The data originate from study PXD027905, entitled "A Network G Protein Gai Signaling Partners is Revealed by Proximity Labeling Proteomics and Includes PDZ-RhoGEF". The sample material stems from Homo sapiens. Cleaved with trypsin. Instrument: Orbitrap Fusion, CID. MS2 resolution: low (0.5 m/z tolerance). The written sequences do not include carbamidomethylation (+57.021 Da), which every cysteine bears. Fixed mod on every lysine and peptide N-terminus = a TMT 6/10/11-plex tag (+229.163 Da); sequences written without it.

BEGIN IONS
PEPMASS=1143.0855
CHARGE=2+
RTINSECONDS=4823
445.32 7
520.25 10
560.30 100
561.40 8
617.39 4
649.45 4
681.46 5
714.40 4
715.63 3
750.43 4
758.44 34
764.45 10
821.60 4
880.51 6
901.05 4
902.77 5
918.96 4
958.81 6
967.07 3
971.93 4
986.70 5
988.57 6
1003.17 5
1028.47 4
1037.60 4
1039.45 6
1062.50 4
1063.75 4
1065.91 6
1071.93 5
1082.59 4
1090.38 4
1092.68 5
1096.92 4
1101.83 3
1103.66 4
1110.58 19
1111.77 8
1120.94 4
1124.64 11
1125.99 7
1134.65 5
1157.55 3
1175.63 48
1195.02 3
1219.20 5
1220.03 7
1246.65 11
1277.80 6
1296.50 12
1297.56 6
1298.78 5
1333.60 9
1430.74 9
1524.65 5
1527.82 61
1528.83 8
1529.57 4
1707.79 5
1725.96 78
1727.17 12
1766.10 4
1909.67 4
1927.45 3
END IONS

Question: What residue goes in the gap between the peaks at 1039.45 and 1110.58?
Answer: The gap equals 71.13 and corresponds to alanine (A), which has a residue mass of 71.04.

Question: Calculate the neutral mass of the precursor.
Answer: Using (m/z − 1.00728) × 2, the mass is 2284.156 Da.

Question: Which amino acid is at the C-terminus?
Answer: Lysine (K)

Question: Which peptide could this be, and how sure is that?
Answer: SQDPTPPSAPQEATEGSK - high, 99%

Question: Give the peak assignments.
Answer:
mz,ion
560.30,b3+
1725.96,y15+
1527.82,y13+
1175.63,y9+
758.44,b5+
1110.58,b9+
1246.65,y10+
764.45,y13++
520.25,y3+
1430.74,y12+
1333.60,y11+
1111.77,b9+ M+1
561.40,b3+ M+1
1528.83,y13+ M+1
1039.45,b8+
1092.68,b9-H2O+
1082.59,a9+
649.45,y4+
821.60,y6+
750.43,y5+
1157.55,y9-H2O+